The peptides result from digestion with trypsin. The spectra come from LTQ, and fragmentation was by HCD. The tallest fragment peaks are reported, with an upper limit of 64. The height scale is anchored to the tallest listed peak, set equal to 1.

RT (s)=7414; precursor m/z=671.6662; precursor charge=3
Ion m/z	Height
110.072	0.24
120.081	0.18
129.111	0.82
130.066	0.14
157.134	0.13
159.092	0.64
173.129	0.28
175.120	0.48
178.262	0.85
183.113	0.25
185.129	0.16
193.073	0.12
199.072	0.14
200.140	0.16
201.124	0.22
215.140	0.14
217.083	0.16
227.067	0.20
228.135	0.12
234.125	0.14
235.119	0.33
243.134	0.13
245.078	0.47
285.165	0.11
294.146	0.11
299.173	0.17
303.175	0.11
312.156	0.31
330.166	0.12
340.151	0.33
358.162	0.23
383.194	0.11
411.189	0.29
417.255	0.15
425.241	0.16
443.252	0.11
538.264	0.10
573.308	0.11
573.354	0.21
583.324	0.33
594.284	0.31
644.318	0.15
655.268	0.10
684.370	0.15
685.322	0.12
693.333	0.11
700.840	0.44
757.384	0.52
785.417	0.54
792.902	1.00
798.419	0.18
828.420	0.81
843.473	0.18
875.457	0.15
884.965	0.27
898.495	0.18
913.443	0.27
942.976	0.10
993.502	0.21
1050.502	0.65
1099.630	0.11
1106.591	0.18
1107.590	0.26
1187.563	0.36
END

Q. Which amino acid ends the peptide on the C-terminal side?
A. Arginine (R).

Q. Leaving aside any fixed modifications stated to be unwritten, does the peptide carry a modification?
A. No modification to report.

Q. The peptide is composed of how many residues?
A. A total of 17 residues.

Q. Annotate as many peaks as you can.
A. y1+ = 175.12 | y4+ = 538.26 | y6+ = 798.42 | y7+ = 913.44 | y8+ = 1050.50 | y9+ = 1187.56 | y9++ = 594.28 | y11++ = 700.84 | y12++ = 757.38 | y13++ = 792.90 | y14++ = 828.42 | y15++ = 884.97 | b2+ = 245.08 | b3+ = 358.16 | b2-H2O+ = 227.07 | b3-H2O+ = 340.15 | b4-H2O+ = 411.19 | a2+ = 217.08 | a3+ = 330.17 | LA-CO internal = 157.13 | LA internal = 185.13 | LN-CO internal = 200.14 | LN internal = 228.14 | ALN internal = 299.17 | Imm-H = 110.07 | Imm-F = 120.08

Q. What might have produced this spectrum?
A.
1) EDLAALNVHHDIFFSER: 0.99
Probably co-isolated: ELSLITTPPVDR, charge 2, m/z 670.87; its peaks: b2+ = 243.13 | b4+ = 443.25 | y5+ = 583.32 | y6+ = 684.37 | y7+ = 785.42